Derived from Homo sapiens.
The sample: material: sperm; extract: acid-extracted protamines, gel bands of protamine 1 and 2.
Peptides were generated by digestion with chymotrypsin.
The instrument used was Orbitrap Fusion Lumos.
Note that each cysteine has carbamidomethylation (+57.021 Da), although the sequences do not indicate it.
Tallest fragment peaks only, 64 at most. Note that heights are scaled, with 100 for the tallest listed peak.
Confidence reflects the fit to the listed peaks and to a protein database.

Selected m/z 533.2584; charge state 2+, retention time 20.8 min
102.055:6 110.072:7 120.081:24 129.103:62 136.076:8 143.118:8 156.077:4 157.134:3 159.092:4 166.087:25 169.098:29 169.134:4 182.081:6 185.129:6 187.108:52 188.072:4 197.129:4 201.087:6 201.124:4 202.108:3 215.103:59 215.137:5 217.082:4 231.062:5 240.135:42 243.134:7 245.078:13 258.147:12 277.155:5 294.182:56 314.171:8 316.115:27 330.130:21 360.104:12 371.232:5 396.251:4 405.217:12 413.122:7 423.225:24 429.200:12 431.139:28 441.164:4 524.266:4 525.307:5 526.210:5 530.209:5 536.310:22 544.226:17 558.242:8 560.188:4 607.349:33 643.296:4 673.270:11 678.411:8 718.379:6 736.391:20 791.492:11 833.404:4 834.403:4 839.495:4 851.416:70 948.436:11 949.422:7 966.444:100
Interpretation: VDDEALEKF
Chance of being right: 0.99
Modified residues: none
Molecular formula: C47H72N10O18
Calculated mass: 1064.5026 Da
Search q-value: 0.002
Source protein: Beta-lactoglobulin (LGB, P02754)
Protein's organism: Bos taurus
Order not fixed by the main ion series: none
Assigned peaks:
y1	166.087
y2	294.182
y3	423.225
y4	536.310
y5	607.349
y6	736.391
y7	851.416
y8	966.444
b2	215.103
b3	330.130
b5	530.209
b6	643.296
y2-NH3	277.155
y3-H2O	405.217
y6-H2O	718.379
y7-H2O	833.404
y8-H2O	948.436
y8-NH3	949.422
b4-H2O	441.164
a2	187.108
internal-AL-CO	157.134
internal-AL	185.129
internal-EA	201.087
internal-DE-CO	217.082
internal-DD	231.062
internal-EK-H2O	240.135
internal-LE	243.134
internal-DE	245.078
internal-EK	258.147
internal-EAL	314.171
internal-DEA	316.115
internal-DDE	360.104
internal-LEK	371.232
internal-DEAL	429.200
internal-DDEA	431.139
imm. E	102.055
imm. F	120.081
y7-H2O isotope	834.403